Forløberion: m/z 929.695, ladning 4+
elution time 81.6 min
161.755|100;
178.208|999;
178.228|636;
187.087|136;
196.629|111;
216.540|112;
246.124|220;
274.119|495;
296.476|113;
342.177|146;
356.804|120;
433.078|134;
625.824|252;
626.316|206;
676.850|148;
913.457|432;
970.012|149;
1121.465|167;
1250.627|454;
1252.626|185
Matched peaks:
mz,ion
1250.627,y11
625.824,y11(2+)
913.457,y16(2+)
970.012,y17(2+) +L
274.119,b2 +SW
246.124,a2
342.177,int. VNQ
Peptide: SWVNQMESQTGEASK[+114.0429]LPYDVTPEQALAHEEVK (confidence 60%) / other (confidence 40%)
Neutral mass: 3714.751 Da

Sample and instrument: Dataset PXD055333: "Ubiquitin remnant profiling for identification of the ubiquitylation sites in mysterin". The biological material was derived from Homo sapiens. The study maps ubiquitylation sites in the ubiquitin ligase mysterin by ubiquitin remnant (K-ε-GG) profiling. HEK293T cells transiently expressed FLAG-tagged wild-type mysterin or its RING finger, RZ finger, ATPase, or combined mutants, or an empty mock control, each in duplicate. Sample details: strain: HEK293T; material: cells; extract: K-ε-GG ubiquitin remnant peptide enrichment. Digestion was done with trypsin. Fragmentation was carried out by HCD, with Orbitrap Fusion Lumos as the instrument.